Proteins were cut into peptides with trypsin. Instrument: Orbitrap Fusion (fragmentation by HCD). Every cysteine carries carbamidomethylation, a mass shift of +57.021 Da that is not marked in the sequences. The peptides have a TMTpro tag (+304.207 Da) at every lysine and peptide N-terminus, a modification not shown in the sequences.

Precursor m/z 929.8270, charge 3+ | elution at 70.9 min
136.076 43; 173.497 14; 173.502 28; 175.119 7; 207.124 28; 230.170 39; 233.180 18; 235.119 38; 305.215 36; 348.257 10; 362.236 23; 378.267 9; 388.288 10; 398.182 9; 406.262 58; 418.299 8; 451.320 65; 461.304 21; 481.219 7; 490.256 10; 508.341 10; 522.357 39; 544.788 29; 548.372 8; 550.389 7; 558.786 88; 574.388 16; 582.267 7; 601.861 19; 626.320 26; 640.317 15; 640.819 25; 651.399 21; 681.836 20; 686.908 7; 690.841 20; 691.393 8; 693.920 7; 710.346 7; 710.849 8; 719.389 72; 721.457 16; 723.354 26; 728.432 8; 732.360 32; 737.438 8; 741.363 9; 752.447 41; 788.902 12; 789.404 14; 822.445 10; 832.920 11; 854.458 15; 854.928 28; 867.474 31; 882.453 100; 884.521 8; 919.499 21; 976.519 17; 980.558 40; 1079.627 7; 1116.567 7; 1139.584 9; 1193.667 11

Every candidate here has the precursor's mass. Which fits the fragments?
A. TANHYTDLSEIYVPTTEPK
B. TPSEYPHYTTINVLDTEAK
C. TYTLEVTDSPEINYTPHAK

Final answer: B, TPSEYPHYTTINVLDTEAK.

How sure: firm
Ion assignments:
* 451.320 = y1
* 522.357 = y2
* 651.399 = y3
* 752.447 = y4
* 867.474 = y5
* 980.558 = y6
* 1079.627 = y7
* 1193.667 = y8
* 406.262 = b1
* 719.389 = b4
* 882.453 = b5
* 1116.567 = b7
* 558.786 = b7(2+)
* 640.317 = b8(2+)
* 690.841 = b9(2+)
* 741.363 = b10(2+)
* 854.928 = b12(2+)
* 681.836 = b9-18(2+)
* 732.360 = b10-18(2+)
* 788.902 = b11-18(2+)
* 378.267 = a1
* 691.393 = a4
* 854.458 = a5
* 207.124 = internal PH-28
* 235.119 = internal PH
* 398.182 = internal YPH
* 136.076 = immonium Y
* 305.215 = tag ion
* 789.404 = b11-18(2+) 13C
Probably mixed in: GVLFYGPPGCGK, 2+, precursor 930.52. Ions: b2 461.304, y2 508.341, b3 574.388, b4 721.457, y5 822.445, b5 884.521, y6 919.499, y7 976.519, y8 1139.584